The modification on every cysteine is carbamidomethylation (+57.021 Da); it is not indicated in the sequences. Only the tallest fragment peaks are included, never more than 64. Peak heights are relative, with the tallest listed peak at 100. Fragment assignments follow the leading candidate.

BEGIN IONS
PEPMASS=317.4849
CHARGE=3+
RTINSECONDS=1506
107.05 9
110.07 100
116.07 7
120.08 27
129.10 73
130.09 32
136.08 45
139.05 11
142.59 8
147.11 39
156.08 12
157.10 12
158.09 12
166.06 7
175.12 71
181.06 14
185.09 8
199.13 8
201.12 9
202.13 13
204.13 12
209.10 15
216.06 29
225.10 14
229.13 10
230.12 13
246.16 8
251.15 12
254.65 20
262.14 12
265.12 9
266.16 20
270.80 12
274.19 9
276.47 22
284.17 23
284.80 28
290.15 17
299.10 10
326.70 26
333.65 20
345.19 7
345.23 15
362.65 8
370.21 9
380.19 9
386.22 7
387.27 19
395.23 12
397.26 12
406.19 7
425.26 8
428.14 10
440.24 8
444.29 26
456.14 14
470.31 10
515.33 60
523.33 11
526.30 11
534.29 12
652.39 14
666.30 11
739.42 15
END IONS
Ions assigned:
y1 147.11
y2 284.17
y2^2 142.59
y3 397.26
y3^2 199.13
y4 526.30
y5^2 345.19
y1-H2O 129.10
y1-NH3 130.09
y2-H2O 266.16
y4-H2O^2 254.65
internal ELH 380.19
immonium H 110.07
immonium Y 136.08
Rank 1: NM(ox)YELHK
Estimated probability: 99%
PTMs: oxidation on M2
Chemical formula: C41H63N11O13S
Theoretical neutral mass: 949.4328 Da
Share of listed intensity explained: 35%
Cleavages seen: 5 of 6
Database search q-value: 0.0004

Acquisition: Conditions of this sample: material: SDS-PAGE gel band of immunoprecipitate; treatment: immunoprecipitation with monoclonal antibody; extract: antibody pull-down, in-gel digest. The sample was digested using trypsin. Peptide fragmentation: HCD.